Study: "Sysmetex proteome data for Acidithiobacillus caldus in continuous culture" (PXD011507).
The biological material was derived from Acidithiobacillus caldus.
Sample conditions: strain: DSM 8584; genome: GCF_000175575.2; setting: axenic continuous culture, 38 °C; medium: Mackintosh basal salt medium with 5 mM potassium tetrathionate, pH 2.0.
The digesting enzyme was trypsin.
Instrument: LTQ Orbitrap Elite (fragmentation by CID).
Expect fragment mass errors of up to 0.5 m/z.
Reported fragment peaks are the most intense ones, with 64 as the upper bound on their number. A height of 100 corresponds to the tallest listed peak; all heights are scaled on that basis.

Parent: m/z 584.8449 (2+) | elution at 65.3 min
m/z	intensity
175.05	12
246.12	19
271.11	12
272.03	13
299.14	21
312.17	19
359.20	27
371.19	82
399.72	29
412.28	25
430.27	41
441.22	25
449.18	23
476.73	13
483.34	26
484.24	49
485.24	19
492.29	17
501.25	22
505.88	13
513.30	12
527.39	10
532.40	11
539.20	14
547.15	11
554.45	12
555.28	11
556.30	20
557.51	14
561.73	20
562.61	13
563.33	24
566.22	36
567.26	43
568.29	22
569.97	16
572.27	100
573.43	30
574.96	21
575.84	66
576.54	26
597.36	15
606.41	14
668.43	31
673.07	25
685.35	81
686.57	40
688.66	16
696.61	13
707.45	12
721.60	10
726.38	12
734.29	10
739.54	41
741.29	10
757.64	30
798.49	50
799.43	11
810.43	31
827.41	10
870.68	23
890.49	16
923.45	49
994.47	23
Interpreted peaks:
| m/z | ion |
|---|---|
| 175.05 | y1 +R |
| 246.12 | y2 +A |
| 359.20 | y3 +I |
| 430.27 | y4 +A |
| 501.25 | y5 +A |
| 572.27 | y6 +A |
| 757.64 | y8 +AN |
| 870.68 | y9 +I |
| 492.29 | y10++ +I |
| 299.14 | b3 +(carb)-AAI |
| 412.28 | b4 +I |
| 483.34 | b5 +A |
| 597.36 | b6 +N |
| 668.43 | b7 +A |
| 739.54 | b8 +A |
| 810.43 | b9 +A |
| 923.45 | b10 +I |
| 994.47 | b11 +A |
| 271.11 | a3 |
| 575.84 | p-H2O++ |
| 573.43 | y6 isotope |
Peptide candidates:
* (carb)-AAIIANAAAIAR	strong, 90%
Formula: C50H89N17O15
Monoisotopic mass: 1167.6724 Da
Mass error: +2.4 ppm
Explained intensity: 41%
Bond coverage: 10 of 11
Protein match: Phosphate acetyltransferase (BAE27_13435, A0A1E7YSK6)
Location: 155-166
Residues the ladder does not order: A1-A2